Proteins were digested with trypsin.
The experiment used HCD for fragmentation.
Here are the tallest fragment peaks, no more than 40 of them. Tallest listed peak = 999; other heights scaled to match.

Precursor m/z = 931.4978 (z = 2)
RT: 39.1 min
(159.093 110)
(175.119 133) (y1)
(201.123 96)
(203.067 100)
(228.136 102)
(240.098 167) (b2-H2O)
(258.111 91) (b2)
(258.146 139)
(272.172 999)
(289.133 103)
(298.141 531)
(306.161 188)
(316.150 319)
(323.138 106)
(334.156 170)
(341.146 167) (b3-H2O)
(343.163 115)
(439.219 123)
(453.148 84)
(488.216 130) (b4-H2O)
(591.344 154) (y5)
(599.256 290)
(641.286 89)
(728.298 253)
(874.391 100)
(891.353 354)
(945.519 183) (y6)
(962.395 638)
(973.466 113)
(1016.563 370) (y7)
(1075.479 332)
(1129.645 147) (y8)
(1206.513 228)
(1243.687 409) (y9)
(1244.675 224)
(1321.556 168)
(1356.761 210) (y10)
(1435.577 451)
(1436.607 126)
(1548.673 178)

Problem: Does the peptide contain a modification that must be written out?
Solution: Yes: biotinylation on K9.

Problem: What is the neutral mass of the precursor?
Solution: That works out to 1860.981 Da: (m/z − 1.00728) × 2.

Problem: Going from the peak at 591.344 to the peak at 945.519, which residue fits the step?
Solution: The gap amounts to 354.175; the matching residue is lysine (K) with biotinylation at residue mass 354.173.

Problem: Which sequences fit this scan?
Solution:
1) EQTFLNLAK(bio)TTITR 90%

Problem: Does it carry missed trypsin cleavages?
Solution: No missed sites.

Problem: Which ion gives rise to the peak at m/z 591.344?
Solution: m/z 591.344 = y5; the last 5 residues (TTITR), charge 1+.